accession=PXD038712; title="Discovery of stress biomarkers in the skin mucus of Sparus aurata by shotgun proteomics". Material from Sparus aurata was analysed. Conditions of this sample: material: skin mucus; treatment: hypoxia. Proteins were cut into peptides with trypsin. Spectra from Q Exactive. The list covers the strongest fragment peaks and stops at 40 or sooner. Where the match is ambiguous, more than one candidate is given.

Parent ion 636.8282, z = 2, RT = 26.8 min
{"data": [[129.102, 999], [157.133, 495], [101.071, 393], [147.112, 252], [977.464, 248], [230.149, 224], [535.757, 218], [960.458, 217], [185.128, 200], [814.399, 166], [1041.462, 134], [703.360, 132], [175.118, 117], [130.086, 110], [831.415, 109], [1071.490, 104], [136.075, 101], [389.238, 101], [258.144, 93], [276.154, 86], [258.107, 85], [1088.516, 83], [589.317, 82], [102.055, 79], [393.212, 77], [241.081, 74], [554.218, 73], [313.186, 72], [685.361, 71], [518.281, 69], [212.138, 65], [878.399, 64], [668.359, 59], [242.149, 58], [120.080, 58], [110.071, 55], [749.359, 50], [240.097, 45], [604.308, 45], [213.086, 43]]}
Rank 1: ALQEQNAELEK
Confidence in the match: very high, 99%
Mods: none | Chemical formula: C53H89N15O21 | Mass error: +4.8 ppm | Explained intensity: 70% | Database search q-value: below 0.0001 | Residues whose order the peaks leave open: A1-L2
What each peak is: 101.071 immonium Q, 102.055 immonium E, 129.102 y1-H2O, 130.086 y1-NH3, 147.112 y1, 157.133 a2, 185.128 b2, 240.097 int. QE-H2O, 242.149 int. LQ, 258.107 int. QE, 258.144 y2-H2O, 276.154 y2, 313.186 b3, 389.238 y3, 518.281 y4, 535.757 y9-H2O²⁺, 589.317 y5, 703.360 y6, 831.415 y7, 960.458 y8, 1071.490 y9-NH3, 1088.516 y9
Likely co-fragmented peptide: TKYENELAM(+15.99)R (2+), giving 175.118 y1, 230.149 b2, 393.212 b3, 749.359 y6, 878.399 y7, 1041.462 y8